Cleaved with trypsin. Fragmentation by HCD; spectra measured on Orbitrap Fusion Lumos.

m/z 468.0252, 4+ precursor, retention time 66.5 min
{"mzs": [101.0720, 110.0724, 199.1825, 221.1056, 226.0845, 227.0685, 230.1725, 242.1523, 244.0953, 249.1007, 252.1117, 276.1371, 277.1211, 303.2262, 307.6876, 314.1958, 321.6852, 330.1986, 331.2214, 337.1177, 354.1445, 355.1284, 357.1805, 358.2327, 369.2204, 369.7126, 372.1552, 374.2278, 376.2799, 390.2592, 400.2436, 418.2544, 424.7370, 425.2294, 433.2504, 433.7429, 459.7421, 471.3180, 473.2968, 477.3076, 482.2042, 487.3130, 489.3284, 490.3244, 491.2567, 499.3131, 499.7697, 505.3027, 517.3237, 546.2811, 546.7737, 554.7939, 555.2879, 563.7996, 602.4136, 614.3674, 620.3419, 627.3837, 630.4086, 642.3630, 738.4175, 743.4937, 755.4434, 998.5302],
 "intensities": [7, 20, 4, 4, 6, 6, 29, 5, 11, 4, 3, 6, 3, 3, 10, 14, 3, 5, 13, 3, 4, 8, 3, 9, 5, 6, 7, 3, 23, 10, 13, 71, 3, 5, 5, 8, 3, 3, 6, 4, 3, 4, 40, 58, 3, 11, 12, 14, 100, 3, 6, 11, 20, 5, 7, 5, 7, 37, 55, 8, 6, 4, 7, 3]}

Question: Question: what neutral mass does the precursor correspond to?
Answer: 1868.072 Da [(m/z − 1.00728) × 4].

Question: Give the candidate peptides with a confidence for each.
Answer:
* [TMT6plex]-TSVLLQDQQHNK[TMT6plex] (99%)

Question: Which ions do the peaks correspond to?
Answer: imm. Q (101.0720) | imm. H (110.0724) | tag ion (230.1725) | int(LQ) (242.1523) | int(QD) (244.0953) | int(HN) (252.1117) | a1 (303.2262) | y3++ (314.1958) | b1 (331.2214) | int(LQD) (357.1805) | y4-NH3++ (369.7126) | int(QDQ) (372.1552) | y1 (376.2799) | a2 (390.2592) | b2-H2O (400.2436) | b2 (418.2544) | y5-NH3++ (433.7429) | y2-NH3 (473.2968) | a3 (489.3284) | y2 (490.3244) | y6-NH3++ (491.2567) | b3-H2O (499.3131) | y6++ (499.7697) | b3 (517.3237) | y7-H2O++ (554.7939) | y7-NH3++ (555.2879) | y7++ (563.7996) | a4 (602.4136) | y8++ (620.3419) | y3 (627.3837) | b4 (630.4086) | y4-NH3 (738.4175) | b5 (743.4937) | y4 (755.4434) | y6 (998.5302)

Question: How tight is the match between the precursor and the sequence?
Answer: Taking 468.0203 as the calculated m/z, the error equals +10.4 ppm.

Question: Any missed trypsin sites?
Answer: Zero.

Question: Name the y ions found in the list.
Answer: y1, y2, y3, y4, y6, y7 and y8.